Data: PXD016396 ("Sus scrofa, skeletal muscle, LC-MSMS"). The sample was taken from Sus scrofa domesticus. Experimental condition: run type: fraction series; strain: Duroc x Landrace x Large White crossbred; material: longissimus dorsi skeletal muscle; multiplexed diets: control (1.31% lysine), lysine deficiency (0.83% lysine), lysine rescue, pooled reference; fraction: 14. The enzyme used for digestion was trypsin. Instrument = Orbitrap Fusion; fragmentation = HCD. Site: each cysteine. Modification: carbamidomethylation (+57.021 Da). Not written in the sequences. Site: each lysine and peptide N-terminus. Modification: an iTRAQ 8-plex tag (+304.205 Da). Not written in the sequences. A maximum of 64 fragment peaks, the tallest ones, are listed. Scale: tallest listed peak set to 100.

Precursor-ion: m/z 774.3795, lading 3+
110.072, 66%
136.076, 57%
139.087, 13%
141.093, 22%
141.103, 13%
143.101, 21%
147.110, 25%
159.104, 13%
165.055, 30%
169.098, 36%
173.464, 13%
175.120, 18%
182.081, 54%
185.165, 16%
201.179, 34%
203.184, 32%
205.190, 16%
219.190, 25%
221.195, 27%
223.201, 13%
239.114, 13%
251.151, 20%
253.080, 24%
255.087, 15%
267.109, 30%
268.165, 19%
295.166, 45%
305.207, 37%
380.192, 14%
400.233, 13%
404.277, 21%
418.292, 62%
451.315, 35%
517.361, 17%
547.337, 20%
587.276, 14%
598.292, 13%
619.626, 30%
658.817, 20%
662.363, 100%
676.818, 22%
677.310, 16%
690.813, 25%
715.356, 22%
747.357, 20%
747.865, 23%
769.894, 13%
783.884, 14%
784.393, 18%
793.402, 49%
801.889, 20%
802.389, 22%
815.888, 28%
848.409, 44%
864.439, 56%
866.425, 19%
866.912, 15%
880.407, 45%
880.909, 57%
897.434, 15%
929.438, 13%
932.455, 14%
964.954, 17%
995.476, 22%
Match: IEDMAMM[Oxidation]THLHEPAVLY (90%); or IEDMAMMTH[Oxidation]LHEPAVLY (5%)
The site of the modification is ambiguous.
Mods: oxidation on M7; Elemental formula: C95[13C]7H161N24[15N]O30S3; Calculated mass: 2320.1209 Da; Intensity explained: 43%; Backbone bonds with an ion: 12 of 16; Cleavage: one end was not made by the enzyme
Ion assignments (first sequence): 182.081 is y1; 295.166 is y2; 418.292 is b1; 547.337 is b2; 662.363 is b3; 793.402 is b4; 864.439 is b5; 995.476 is b6; 690.813 is b9++; 747.357 is b10++; 815.888 is b11++; 880.407 is b12++; 268.165 is int(PAV); 380.192 is int(LHE); 110.072 is immonium H; 136.076 is immonium Y; 880.909 is b12++ M+1